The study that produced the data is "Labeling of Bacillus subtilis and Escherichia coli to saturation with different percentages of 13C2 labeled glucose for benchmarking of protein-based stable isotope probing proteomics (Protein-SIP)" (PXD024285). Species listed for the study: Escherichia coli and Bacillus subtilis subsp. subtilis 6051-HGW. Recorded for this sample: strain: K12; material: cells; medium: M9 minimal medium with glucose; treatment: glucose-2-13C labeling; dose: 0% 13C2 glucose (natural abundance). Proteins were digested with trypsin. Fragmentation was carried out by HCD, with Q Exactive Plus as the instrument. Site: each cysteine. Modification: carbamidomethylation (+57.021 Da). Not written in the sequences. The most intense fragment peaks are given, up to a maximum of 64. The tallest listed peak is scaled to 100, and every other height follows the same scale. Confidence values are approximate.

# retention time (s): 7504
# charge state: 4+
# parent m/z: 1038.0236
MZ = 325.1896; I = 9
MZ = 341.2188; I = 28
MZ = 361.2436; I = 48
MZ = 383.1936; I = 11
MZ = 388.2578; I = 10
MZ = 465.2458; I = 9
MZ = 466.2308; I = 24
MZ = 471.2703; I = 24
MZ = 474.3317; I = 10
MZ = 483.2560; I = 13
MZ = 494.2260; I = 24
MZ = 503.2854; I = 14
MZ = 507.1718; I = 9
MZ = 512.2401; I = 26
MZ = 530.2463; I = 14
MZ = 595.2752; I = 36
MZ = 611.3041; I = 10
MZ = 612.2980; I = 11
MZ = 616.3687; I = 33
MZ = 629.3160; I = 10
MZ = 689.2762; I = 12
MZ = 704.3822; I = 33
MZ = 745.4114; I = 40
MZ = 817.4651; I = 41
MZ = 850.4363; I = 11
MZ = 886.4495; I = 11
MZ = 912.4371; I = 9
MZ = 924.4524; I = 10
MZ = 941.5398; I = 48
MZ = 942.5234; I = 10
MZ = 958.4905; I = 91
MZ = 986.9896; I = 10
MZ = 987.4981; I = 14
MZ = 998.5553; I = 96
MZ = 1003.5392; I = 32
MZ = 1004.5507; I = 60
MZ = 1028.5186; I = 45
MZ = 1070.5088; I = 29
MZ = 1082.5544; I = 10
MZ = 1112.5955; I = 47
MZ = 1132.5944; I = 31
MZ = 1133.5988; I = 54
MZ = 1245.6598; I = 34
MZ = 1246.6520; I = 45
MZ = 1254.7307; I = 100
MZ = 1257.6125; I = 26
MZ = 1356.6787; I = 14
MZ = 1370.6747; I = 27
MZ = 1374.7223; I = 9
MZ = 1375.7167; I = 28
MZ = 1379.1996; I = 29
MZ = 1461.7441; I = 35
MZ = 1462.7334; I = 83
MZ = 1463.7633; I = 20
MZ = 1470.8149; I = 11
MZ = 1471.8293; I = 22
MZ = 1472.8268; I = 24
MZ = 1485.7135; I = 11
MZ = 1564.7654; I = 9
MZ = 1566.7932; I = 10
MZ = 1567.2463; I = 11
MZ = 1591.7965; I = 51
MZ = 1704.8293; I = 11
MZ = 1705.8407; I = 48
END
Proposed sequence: none found
Measured neutral mass: 4148.065 Da